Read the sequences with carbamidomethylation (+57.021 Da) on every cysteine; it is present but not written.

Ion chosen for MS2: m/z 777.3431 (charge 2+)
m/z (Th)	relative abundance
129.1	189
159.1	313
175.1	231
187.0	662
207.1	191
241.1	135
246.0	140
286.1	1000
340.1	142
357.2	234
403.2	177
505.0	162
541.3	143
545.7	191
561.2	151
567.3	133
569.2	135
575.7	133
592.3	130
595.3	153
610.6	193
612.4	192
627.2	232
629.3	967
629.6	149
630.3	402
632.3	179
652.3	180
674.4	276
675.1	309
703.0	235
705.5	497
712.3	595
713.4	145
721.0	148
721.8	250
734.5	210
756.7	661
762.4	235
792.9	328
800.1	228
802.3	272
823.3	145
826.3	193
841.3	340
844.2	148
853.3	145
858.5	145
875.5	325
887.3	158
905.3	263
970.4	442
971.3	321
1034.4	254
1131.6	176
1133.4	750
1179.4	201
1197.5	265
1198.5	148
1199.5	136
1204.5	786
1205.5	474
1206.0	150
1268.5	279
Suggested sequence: DAVAYEEM[Oxidation]PELDR
Estimated probability: 99%
Mods: oxidation on M8; Precursor mass error: +0.1 ppm; Explained intensity: 31%; Bond coverage: 8 of 12; Organism: Trichodesmium erythraeum; Precursor neutral mass: 1552.672 Da
Peaks accounted for: 159.1: a2, 175.1: y1, 187.0: b2, 286.1: b3, 357.2: b4, 403.2: y3, 629.3: y5, 905.3: y7, 1034.4: y8, 1133.4: b10-H2O, 1197.5: y9, 1198.5: y9 M+1, 1268.5: y10

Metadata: Species: Trichodesmium erythraeum IMS101. The sample: strain: IMS101. The proteins were cleaved with trypsin. Instrument = Orbitrap Fusion. Fragment m/z values are accurate only to about 0.5.